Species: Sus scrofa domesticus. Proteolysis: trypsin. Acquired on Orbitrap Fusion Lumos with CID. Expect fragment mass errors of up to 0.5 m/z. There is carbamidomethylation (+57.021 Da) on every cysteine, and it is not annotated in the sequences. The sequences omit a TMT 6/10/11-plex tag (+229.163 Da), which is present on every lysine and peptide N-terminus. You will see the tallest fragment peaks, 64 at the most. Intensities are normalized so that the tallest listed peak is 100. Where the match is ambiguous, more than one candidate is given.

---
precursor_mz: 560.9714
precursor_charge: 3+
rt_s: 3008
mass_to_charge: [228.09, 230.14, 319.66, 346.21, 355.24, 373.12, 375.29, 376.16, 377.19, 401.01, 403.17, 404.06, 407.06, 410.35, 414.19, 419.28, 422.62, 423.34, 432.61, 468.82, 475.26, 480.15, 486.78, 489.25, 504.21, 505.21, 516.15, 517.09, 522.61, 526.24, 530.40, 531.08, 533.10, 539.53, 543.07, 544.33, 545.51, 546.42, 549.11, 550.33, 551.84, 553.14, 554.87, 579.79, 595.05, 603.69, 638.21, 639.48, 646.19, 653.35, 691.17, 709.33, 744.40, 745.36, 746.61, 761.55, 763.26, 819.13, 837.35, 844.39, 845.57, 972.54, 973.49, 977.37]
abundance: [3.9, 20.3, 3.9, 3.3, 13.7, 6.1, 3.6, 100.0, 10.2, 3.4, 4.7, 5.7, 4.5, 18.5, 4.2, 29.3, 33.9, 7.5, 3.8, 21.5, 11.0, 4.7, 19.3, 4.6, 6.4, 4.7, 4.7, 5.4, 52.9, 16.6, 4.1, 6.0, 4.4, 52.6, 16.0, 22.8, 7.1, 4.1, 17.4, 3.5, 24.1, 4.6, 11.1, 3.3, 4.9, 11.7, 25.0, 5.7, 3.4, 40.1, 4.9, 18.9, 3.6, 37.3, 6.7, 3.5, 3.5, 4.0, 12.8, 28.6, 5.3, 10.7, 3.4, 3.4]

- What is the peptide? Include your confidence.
  FGDPVVQADM[Oxidation]K (0.99)

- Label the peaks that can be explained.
    355.24 y4++
  373.12 b5++
  376.16 y1
  410.35 y5-H2O++
  419.28 y5++
  422.62 b6++
  468.82 y6++
  486.78 b7++
  522.61 b8++
  549.11 b3
  554.87 precursor-H2O+++
  579.79 b9++
  638.21 y3
  646.19 b4
  709.33 y4
  745.36 b5
  837.35 y5
  844.39 b6
  845.57 b6 iso1
  972.54 b7
  973.49 b7 iso1

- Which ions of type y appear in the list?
  y1, y3, y4, y5 and y6.

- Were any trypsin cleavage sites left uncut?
  Missed sites: 0.